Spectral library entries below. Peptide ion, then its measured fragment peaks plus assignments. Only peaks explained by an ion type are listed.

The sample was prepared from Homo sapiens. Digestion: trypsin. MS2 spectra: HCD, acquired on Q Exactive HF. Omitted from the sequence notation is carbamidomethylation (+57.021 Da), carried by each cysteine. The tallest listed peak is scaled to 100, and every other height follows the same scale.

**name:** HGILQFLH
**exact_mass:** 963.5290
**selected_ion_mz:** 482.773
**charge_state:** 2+
idx;m/e;height;Ion
1;110.0717;100;imm H
2;120.0810;39;imm F
3;156.0770;80;y1
4;167.0931;3;a2
5;195.0880;20;b2
6;199.1805;3;IL-CO internal
7;227.1753;3;IL internal
8;242.1509;6;LQ internal
9;251.1506;4;y2-H2O
10;269.1611;9;y2
11;280.1735;3;a3
12;290.1605;9;b3-H2O
13;308.1726;13;b3
14;389.2181;3;LQF internal
15;393.2584;2;a4
16;421.2575;7;b4
17;549.3137;13;b5
18;657.3646;2;y5
19;668.3855;6;a6
20;678.3728;4;b6-H2O
21;696.3817;9;b6
22;781.4695;4;a7
23;809.4629;5;b7
24;827.4752;4;y7
Match confidence: near certain